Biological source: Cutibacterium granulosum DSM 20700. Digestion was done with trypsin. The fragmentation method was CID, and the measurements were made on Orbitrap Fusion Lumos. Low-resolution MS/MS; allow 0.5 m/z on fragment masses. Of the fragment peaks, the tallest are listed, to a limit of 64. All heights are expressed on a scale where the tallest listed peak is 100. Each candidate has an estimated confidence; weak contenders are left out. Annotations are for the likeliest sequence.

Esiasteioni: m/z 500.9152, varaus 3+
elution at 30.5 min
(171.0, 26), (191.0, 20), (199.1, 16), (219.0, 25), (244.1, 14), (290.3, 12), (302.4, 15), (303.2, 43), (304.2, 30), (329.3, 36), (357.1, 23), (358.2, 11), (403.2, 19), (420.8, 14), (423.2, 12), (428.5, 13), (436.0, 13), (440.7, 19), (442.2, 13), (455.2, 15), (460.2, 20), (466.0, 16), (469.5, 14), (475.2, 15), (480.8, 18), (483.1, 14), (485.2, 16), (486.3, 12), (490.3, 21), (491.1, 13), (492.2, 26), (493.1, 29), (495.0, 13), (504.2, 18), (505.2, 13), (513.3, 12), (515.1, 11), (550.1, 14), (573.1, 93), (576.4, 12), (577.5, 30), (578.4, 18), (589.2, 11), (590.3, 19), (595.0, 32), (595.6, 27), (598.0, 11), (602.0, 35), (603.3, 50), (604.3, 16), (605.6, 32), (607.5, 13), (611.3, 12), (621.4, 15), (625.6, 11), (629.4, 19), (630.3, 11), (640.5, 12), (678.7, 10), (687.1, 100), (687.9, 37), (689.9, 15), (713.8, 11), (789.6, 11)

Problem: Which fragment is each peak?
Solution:
244.1 b3
357.1 b4
403.2 y3 or y7^2
495.0 p-H2O^3
504.2 y4
573.1 y10^2
603.3 y5
604.3 y5+i
629.4 y11^2
687.1 y12^2

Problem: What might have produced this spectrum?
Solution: GADIDSHTTVTVER
How sure: near certain, 99%

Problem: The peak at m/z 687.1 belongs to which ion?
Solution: Peak at m/z 687.1, assigned y12^2: the last 12 residues (DIDSHTTVTVER), charge 2+.